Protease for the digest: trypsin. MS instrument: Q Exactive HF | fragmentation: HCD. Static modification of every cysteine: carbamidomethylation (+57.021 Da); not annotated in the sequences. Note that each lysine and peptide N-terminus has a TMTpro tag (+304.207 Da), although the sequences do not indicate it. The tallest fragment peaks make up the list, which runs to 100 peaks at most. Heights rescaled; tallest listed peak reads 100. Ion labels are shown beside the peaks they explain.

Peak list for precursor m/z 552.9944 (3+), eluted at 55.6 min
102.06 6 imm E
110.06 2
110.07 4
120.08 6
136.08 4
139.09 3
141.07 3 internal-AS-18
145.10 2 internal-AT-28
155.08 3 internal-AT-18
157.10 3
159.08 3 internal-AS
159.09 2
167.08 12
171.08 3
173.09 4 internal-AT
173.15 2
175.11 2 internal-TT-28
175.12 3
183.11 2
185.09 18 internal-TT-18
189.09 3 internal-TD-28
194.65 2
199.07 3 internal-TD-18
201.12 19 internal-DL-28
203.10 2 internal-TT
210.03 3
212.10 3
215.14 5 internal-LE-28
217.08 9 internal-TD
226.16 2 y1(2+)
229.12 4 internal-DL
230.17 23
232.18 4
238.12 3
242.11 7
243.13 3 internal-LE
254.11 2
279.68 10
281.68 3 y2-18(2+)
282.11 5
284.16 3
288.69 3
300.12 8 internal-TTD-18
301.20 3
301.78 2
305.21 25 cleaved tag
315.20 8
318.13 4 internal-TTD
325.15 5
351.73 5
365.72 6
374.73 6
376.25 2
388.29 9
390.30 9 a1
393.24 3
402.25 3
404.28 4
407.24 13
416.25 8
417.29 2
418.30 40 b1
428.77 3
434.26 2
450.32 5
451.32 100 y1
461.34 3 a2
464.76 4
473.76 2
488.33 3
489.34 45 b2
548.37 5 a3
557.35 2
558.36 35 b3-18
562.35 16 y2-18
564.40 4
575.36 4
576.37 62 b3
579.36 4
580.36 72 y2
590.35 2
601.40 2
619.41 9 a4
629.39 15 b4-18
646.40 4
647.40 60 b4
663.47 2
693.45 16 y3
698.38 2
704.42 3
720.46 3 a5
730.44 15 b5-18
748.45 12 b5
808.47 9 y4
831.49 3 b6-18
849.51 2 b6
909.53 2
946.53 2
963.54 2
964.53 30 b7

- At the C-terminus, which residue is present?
  It is lysine (K).

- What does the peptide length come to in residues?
  10 residues long.

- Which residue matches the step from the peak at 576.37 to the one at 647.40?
  The observed gap, 71.03, agrees with the residue mass of alanine (A), 71.04.

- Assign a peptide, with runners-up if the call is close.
  LASATTDLEK 99%

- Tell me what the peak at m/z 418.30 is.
  m/z: 418.30 | Ion: b1 | Description: the first residue (L), charge 1+